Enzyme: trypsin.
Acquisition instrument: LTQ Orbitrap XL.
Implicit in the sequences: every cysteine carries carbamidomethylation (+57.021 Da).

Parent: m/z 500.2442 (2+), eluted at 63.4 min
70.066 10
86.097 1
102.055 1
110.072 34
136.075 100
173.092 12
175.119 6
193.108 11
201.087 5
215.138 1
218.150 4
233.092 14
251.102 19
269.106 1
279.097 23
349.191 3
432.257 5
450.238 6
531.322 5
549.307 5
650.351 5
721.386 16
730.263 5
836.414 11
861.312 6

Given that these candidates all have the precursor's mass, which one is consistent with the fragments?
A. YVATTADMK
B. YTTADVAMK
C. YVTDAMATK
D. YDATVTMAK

(D)
Matched b and y ions stand at 1 for A, 2 for B, 2 for C and 8 for D.

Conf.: very strong, 99%
What each peak is:
136.075: immonium Y
173.092: int(AT)
218.150: y2
251.102: a2
279.097: b2
349.191: y3
450.238: y4
549.307: y5
650.351: y6
721.386: y7
836.414: y8